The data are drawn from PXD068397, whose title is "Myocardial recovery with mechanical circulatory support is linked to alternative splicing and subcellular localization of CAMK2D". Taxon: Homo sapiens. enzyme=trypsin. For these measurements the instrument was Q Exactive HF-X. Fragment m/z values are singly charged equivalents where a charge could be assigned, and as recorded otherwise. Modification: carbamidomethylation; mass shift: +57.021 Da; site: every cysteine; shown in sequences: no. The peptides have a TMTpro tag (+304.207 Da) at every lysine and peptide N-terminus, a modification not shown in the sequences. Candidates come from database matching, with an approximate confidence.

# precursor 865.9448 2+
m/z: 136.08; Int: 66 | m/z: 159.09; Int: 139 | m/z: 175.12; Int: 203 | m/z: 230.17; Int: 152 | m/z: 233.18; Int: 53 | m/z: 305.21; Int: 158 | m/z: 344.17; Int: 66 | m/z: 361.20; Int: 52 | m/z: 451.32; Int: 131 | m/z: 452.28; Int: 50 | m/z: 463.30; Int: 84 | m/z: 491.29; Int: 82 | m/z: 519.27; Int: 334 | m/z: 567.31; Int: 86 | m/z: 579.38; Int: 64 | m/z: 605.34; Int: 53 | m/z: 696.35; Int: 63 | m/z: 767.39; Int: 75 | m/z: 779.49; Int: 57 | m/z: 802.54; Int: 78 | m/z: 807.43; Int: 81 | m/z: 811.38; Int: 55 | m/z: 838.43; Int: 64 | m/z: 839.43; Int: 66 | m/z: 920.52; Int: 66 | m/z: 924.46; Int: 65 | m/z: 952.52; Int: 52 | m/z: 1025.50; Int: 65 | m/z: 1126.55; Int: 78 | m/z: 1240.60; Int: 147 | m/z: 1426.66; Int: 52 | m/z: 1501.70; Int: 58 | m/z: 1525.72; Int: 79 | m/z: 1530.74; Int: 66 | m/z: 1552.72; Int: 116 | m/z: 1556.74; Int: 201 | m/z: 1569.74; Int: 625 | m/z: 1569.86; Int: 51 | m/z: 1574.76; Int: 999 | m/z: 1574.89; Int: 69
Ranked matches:
* WNTTLYEGTWR	0.99
Elemental formula: C74[13C]7H116N18[15N]2O22 | Intensity explained: 35% | Cleavages seen: 8 of 10 | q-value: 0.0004 | Protein's organism: Homo sapiens | Observed mass: 1729.875 Da | Order not fixed by the main ion series: Y6-E7, G8-T9
Peaks accounted for:
m/z: 136.08; Int: 66 [Imm-Y] | m/z: 159.09; Int: 139 [Imm-W] | m/z: 175.12; Int: 203 [y1] | m/z: 230.17; Int: 152 [unknown] | m/z: 233.18; Int: 53 [unknown] | m/z: 305.21; Int: 158 [cleaved tag] | m/z: 344.17; Int: 66 [y2-NH3] | m/z: 361.20; Int: 52 [y2] | m/z: 451.32; Int: 131 [unknown] | m/z: 452.28; Int: 50 [unknown] | m/z: 463.30; Int: 84 [a1] | m/z: 491.29; Int: 82 [b1] | m/z: 519.27; Int: 334 [y4] | m/z: 567.31; Int: 86 [unknown] | m/z: 579.38; Int: 64 [unknown] | m/z: 605.34; Int: 53 [b2] | m/z: 696.35; Int: 63 [unknown] | m/z: 767.39; Int: 75 [unknown] | m/z: 779.49; Int: 57 [unknown] | m/z: 802.54; Int: 78 [unknown] | m/z: 807.43; Int: 81 [b4] | m/z: 811.38; Int: 55 [y6] | m/z: 838.43; Int: 64 [unknown] | m/z: 839.43; Int: 66 [unknown] | m/z: 920.52; Int: 66 [b5] | m/z: 924.46; Int: 65 [y7] | m/z: 952.52; Int: 52 [unknown] | m/z: 1025.50; Int: 65 [y8] | m/z: 1126.55; Int: 78 [y9] | m/z: 1240.60; Int: 147 [y10] | m/z: 1426.66; Int: 52 [unknown] | m/z: 1501.70; Int: 58 [unknown] | m/z: 1525.72; Int: 79 [unknown] | m/z: 1530.74; Int: 66 [unknown] | m/z: 1552.72; Int: 116 [unknown] | m/z: 1556.74; Int: 201 [unknown] | m/z: 1569.74; Int: 625 [unknown] | m/z: 1569.86; Int: 51 [unknown] | m/z: 1574.76; Int: 999 [unknown] | m/z: 1574.89; Int: 69 [unknown]